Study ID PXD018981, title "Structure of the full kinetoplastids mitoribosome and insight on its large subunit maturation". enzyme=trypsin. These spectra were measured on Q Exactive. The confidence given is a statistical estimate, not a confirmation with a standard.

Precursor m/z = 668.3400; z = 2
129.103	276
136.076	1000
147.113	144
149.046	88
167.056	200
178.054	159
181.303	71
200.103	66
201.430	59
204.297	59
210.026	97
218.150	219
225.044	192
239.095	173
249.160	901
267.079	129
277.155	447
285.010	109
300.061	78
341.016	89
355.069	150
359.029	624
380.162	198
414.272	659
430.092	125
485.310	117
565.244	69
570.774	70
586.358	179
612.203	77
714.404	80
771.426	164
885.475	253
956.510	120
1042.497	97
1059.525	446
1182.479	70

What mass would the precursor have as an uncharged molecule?
That works out to 1334.665 Da: (m/z − 1.00728) × 2.

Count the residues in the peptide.
Residues: 13.

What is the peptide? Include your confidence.
IYCANGQTAPVAK, 99%

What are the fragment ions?
y1-H2O at 129.103, Y immonium at 136.076, y1 at 147.113, y2 at 218.150, a2 at 249.160, int. YC at 267.079, b2 at 277.155, b3 at 380.162, y4 at 414.272, y5 at 485.310, b5 at 565.244, y6 at 586.358, y7 at 714.404, y8 at 771.426, y9 at 885.475, y10 at 956.510, y11-NH3 at 1042.497, y11 at 1059.525